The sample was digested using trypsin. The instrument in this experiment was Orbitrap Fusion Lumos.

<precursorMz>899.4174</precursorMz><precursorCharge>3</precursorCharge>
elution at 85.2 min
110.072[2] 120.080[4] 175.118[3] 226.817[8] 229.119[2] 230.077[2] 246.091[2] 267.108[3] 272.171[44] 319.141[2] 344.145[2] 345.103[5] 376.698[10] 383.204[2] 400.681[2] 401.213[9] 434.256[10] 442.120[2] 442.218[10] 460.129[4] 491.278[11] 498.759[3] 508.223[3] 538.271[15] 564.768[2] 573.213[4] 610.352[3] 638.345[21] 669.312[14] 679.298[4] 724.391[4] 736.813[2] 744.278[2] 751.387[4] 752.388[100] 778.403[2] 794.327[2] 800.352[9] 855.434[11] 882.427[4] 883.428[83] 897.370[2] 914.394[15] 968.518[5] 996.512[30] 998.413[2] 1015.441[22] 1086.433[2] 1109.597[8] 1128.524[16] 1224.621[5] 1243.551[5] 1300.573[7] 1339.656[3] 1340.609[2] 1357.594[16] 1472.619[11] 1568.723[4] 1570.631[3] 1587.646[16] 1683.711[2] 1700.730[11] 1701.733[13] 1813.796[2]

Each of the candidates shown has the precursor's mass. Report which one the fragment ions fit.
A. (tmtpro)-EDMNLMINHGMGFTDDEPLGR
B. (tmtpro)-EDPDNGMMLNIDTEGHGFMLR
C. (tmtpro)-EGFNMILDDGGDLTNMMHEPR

C, namely (tmtpro)-EGFNMILDDGGDLTNMMHEPR.

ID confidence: almost certain, 99%
Assigned peaks: 752.388: b4; 883.428: b5; 272.171: y2; 996.512: b6; 1015.441: y8; 638.345: b3; 1587.646: y14; 1357.594: y12; 1128.524: y9; 538.271: y4; 914.394: y7; 669.312: y5; 1701.733: y15 iso1; 1700.730: y15; 1472.619: y13; 491.278: b2; 855.434: a5; 434.256: b1; 800.352: y6; 401.213: y3; 1109.597: b7; 1300.573: y11; 1243.551: y10; 1224.621: b8; 345.103: DDGG internal; 968.518: a6; 120.080: imm. F; 724.391: a4; 1568.723: b12; 679.298: y12 2+; 610.352: a3; 1570.631: y14-NH3; 175.118: y1; 1339.656: b9; 267.108: HE internal; 508.223: y8 2+; 344.145: LDD internal; 110.072: imm. H; 1683.711: y15-NH3; 897.370: y7-NH3; 564.768: y9 2+; 230.077: DGG internal; 400.681: y6 2+; 736.813: y13 2+; 998.413: y8-NH3; 383.204: y3-H2O; 229.119: LD internal; 319.141: GFN internal; 246.091: NM internal; 794.327: y14 2+